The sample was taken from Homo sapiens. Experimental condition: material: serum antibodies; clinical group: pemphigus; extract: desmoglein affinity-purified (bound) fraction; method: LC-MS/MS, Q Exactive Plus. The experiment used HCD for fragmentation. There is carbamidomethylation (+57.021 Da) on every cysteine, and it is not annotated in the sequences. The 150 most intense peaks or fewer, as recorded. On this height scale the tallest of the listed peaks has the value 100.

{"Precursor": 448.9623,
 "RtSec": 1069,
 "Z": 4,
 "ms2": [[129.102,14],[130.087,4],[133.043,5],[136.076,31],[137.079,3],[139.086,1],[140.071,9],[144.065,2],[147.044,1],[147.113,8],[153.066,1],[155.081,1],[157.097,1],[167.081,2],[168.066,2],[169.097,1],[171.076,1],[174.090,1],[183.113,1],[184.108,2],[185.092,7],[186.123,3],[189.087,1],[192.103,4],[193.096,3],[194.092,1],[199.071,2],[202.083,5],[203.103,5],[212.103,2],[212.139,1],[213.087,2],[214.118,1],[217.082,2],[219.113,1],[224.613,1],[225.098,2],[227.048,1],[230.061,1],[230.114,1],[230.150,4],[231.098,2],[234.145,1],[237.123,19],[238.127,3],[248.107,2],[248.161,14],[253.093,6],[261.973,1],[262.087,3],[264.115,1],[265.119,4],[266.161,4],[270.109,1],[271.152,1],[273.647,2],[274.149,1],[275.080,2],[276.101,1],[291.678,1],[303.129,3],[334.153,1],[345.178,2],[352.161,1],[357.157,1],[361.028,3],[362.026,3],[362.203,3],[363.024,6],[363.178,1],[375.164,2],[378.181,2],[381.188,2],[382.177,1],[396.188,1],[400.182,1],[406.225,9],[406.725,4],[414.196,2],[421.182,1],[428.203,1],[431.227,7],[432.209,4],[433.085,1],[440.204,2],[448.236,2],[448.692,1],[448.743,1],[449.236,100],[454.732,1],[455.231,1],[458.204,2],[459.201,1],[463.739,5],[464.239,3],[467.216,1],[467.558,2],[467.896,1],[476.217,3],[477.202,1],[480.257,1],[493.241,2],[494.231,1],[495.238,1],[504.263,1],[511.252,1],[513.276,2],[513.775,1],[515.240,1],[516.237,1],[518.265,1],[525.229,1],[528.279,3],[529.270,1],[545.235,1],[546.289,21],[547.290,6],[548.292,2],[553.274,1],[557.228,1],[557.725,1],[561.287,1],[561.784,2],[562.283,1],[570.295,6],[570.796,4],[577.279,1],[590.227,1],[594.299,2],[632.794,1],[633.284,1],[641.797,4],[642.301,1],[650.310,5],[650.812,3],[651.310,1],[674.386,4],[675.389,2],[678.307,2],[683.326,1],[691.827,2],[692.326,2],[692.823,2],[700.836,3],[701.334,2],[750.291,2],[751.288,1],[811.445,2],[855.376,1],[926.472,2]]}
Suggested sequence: QTYTCNVDHKPSNTK - 99%
Elemental formula: C74H117N23O27S; Explained intensity: 58%; Cleavages seen: 12 of 14; From protein: Immunoglobulin heavy constant gamma 2 (IGHG2, P01859); Protein's organism: Homo sapiens; Order not fixed by the main ion series: Q1-T2, P11-S12
Marked peaks:
136.076 imm. Y
546.289 y5
237.123 internal TY-CO
129.102 y1-H2O
248.161 y2
406.225 y7²⁺
147.113 y1
185.092 internal PS
431.227 y4-H2O
547.290 y5 iso1
570.295 y10²⁺
253.093 internal DH
463.739 y8²⁺
650.310 y11²⁺
133.043 imm. C(cam)
202.083 internal SN
406.725 y7²⁺ iso1
130.087 y1-NH3
674.386 y6
230.150 y2-H2O
265.119 internal TY
266.161 internal HK
432.209 y4-NH3
641.797 y11-NH3²⁺
570.796 y10²⁺ iso1
700.836 y12²⁺
238.127 internal TY-CO iso1
362.203 y3
303.129 internal SNT
464.239 y8²⁺ iso1
137.079 imm. Y iso1
476.217 b4-H2O
186.123 internal NV-CO
528.279 y5-H2O
262.087 internal TC
650.812 y11²⁺ iso1
561.784 y10-NH3²⁺
692.326 y12-NH3²⁺
212.103 b2-H2O
375.164 b3-H2O
513.276 y9²⁺
701.334 y12²⁺ iso1
926.472 y8
213.087 b2-NH3
811.445 y7
345.178 y3-NH3
275.080 internal CN
381.188 internal DHK
225.098 internal DH-CO
273.647 y5²⁺
675.389 y6 iso1
167.081 internal PS-H2O
692.823 y12-NH3²⁺ iso1
750.291 b6-H2O
467.558 y12³⁺
691.827 y12-H2O²⁺
548.292 y5 iso2
477.202 b4-NH3
400.182 internal PSNT
455.231 y8-NH3²⁺
454.732 y8-H2O²⁺
562.283 y10-NH3²⁺ iso1
642.301 y11-NH3²⁺ iso1
561.287 y10-H2O²⁺
157.097 internal PS-CO
480.257 internal VDHK
651.310 y11²⁺ iso2
352.161 internal VDH
751.288 b6-H2O iso1
513.775 y9²⁺ iso1
504.263 y9-H2O²⁺
230.114 b2
274.149 y5²⁺ iso1
271.152 y7³⁺
494.231 b4
467.896 y12³⁺ iso1
214.118 internal NV